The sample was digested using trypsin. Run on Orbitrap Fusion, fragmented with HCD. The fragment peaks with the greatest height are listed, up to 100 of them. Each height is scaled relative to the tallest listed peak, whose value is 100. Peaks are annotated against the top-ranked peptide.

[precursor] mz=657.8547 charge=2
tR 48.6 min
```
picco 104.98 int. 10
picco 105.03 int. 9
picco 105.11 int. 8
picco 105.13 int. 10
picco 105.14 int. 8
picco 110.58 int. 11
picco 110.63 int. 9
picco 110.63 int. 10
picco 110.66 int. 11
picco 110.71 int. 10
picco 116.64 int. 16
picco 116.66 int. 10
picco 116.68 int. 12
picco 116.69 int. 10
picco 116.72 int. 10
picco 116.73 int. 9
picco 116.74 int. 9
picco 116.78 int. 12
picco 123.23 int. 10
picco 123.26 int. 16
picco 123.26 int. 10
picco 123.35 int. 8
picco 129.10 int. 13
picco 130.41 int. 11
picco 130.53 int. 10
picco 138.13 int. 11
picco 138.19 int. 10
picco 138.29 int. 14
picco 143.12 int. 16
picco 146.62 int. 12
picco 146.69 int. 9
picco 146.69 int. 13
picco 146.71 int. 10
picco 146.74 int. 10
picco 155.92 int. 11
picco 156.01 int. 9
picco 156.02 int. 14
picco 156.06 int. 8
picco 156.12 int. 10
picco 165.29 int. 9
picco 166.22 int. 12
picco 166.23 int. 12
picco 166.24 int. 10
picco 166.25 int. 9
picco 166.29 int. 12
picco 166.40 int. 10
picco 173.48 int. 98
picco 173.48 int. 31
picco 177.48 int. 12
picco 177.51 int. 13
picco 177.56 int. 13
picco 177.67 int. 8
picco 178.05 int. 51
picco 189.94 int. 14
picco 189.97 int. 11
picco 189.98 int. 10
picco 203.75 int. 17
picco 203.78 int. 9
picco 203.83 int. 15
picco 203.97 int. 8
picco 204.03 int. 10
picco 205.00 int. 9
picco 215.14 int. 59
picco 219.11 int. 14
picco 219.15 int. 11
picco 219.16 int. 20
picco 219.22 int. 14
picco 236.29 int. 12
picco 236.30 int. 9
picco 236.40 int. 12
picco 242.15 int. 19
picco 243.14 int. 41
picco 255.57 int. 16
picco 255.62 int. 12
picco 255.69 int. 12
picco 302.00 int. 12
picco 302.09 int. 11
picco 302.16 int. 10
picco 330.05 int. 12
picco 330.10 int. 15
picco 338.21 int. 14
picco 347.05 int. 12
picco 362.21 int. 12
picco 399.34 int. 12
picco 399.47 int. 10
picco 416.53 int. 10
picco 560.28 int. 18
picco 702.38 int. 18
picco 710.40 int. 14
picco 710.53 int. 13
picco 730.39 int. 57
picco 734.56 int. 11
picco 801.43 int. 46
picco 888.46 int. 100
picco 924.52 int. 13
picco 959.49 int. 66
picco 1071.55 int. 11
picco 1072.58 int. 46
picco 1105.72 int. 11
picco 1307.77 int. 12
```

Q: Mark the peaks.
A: 560.28 y5 | 730.39 y7 | 801.43 y8 | 888.46 y9 | 959.49 y10 | 1072.58 y11 | 243.14 b2 | 338.21 b3-H2O | 215.14 a2 | 242.15 int. AGL

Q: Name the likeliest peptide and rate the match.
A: EILASAGLAEGQR 0.99

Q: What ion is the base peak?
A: Identity of m/z 888.46: y9 - the last 9 residues (SAGLAEGQR), charge 1+.